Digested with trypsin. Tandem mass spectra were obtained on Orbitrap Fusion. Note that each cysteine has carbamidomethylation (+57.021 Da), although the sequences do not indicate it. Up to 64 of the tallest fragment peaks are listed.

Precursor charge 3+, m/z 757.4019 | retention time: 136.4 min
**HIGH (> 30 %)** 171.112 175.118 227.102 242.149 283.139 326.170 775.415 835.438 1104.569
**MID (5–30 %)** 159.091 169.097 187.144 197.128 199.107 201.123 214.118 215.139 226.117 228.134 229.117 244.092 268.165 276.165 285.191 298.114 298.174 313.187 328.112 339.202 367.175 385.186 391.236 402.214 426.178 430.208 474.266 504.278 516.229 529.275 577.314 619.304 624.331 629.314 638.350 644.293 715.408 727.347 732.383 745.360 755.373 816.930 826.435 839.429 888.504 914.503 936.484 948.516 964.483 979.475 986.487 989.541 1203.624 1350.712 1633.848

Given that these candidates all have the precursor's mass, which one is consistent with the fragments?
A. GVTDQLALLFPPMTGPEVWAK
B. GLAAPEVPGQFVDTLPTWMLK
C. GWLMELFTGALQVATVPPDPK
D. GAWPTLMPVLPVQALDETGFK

Selected: B, GLAAPEVPGQFVDTLPTWMLK.

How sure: near certain, 99%
Ions assigned:
* 159.091 = imm. W
* 171.112 = b2
* 242.149 = b3
* 283.139 = int PGQ
* 285.191 = a4
* 313.187 = b4
* 326.170 = int PEV
* 367.175 = int PTW-H2O
* 385.186 = int PTW
* 391.236 = y3
* 430.208 = int PGQF
* 516.229 = int PTWM
* 529.275 = int PGQFV
* 577.314 = y4
* 629.314 = int PTWML
* 638.350 = b7
* 775.415 = y6
* 816.930 = y14(2+)
* 888.504 = y7
* 989.541 = y8
* 1104.569 = y9
* 1350.712 = y11